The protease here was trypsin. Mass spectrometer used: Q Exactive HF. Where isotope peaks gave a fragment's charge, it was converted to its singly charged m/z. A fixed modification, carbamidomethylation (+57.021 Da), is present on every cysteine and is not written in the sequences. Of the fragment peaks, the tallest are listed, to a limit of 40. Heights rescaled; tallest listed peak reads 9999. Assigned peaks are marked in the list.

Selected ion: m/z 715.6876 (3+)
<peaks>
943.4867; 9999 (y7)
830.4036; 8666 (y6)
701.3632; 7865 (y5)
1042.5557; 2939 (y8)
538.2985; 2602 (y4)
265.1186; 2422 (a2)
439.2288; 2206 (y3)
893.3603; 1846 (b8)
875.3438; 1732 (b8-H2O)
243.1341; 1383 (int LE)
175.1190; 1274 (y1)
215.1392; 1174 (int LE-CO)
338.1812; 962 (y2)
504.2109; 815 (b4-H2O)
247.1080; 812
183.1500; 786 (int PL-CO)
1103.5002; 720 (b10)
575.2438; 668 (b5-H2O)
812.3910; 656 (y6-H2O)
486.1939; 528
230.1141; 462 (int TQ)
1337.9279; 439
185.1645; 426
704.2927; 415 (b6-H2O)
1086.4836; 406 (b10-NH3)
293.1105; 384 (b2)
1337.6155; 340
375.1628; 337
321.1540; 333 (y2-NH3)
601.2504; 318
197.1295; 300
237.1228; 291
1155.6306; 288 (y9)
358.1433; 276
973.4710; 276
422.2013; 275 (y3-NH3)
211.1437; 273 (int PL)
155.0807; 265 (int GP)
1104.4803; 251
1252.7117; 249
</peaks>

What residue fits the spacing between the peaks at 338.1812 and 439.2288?
The separation is 101.0476, consistent with threonine (T) at residue mass 101.0477.

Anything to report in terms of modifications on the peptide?
The answer is no.

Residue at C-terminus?
Arginine, symbol R.

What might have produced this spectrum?
1. EYTQAENGPLVLEYVTYR | confident, 99%

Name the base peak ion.
m/z 943.4867 is y7: the last 7 residues (LEYVTYR), charge 1+.